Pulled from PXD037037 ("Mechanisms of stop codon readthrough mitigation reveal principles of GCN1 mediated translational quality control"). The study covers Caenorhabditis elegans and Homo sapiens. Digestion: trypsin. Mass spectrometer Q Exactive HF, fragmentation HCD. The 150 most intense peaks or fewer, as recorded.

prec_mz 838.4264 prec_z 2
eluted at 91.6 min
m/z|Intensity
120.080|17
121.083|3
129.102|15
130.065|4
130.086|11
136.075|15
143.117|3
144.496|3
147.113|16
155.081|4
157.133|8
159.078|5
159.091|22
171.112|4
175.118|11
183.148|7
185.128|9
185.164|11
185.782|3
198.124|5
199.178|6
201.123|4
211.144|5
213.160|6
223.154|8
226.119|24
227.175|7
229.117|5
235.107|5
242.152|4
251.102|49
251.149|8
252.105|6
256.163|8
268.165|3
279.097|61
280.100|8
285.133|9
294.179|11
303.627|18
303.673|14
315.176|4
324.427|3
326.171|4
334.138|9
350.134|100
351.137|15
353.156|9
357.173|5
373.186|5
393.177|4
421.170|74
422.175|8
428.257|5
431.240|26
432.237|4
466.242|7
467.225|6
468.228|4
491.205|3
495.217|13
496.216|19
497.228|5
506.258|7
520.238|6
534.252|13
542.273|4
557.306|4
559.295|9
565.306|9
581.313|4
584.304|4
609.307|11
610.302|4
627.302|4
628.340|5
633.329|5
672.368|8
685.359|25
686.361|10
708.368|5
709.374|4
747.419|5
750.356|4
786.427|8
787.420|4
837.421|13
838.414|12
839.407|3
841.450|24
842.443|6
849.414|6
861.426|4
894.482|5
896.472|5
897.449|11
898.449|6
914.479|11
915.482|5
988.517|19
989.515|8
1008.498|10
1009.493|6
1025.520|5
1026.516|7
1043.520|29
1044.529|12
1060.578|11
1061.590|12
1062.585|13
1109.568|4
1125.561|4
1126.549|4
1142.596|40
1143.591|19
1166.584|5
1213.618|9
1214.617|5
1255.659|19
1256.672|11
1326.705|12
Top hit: DYAAIVEQNLQHFK (high)
Modifications: none | Molecular formula: C76H114N20O23 | Monoisotopic mass: 1674.8366 Da | Mass error: +1.0 ppm | Share of listed intensity explained: 57% | Bonds covered: 12 of 13 | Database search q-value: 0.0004 | Taxon: Homo sapiens | Precursor neutral mass: 1674.838 Da
Ions assigned:
ion	m/z
b3	350.134
b4	421.170
b2	279.097
a2	251.102
y9	1142.596
y8	1043.520
y3	431.240
y9 iso1	1143.591
y10	1255.659
Imm-F	120.080
y1	147.113
Imm-Y	136.075
b3 iso1	351.137
y1-H2O	129.102
b5	534.252
y11	1326.705
y8 iso1	1044.529
y2	294.179
internal-IV-CO	185.164
y1-NH3	130.086
y7	914.479
y10 iso1	1256.672
y7-NH3	897.449
y4	559.295
internal-HF	285.133
internal-AI	185.128
b2 iso1	280.100
y6	786.427
y5	672.368
internal-AAI	256.163
b4 iso1	422.175
internal-AI-CO	157.133
a5	506.258
internal-IV	213.160
a2 iso1	252.105
y7-NH3 iso1	898.449
y7 iso1	915.482
internal-VE	229.117
internal-YA	235.107
y8-H2O	1025.520
y10^2	628.340
internal-VEQ	357.173
b6	633.329
internal-VE-CO	201.123
y9-NH3	1125.561
y4-NH3	542.273
a4	393.177
Imm-F iso1	121.083